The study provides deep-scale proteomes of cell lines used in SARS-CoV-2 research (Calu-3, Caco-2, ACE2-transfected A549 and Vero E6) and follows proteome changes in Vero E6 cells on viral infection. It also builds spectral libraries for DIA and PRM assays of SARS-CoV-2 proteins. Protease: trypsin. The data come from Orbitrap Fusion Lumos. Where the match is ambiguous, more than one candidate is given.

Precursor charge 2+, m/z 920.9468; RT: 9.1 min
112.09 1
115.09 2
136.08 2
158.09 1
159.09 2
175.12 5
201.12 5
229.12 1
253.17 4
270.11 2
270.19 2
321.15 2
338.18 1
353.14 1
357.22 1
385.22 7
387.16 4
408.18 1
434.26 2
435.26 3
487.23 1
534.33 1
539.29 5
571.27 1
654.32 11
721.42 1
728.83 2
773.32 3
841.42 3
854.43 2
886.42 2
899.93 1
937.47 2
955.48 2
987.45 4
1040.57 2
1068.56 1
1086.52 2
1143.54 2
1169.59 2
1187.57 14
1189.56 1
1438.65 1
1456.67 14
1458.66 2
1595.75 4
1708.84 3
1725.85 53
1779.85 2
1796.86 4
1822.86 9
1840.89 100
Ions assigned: 175.12 y1 +R; 338.18 y2 +Y; 773.32 y6; 987.45 y8 +TI; 1086.52 y9 +V; 1187.57 y10 +T; 1456.67 y13 +PGD; 728.83 y13++; 1725.85 y15 +LR; 229.12 b2 +DL; 385.22 b3 +R; 539.29 b5 +PG; 654.32 b6 +D; 854.43 b8 +TV; 955.48 b9 +T; 1068.56 b10 +I; 158.09 y1-NH3; 321.15 y2-NH3; 408.18 y3-NH3; 1438.65 y13-H2O; 1595.75 y14-NH3; 1708.84 y15-NH3; 937.47 b9-H2O; 201.12 a2; 357.22 a3; 1040.57 a10; 1840.89 precursor; 270.11 internal-PGD; 270.19 internal-LR; 571.27 internal-PGDTVT; 112.09 immonium R-NH3; 136.08 immonium Y
Top hit: DLRPGDTVTITC[Carbamidomethyl]SSYR 99%
PTMs: carbamidomethylation on C12
Chemical formula: C76H125N23O28S
Explained intensity: 84%
Backbone bonds with an ion: 11 of 15
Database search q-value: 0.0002
Residues the ladder does not order: P4-G5, T11-S14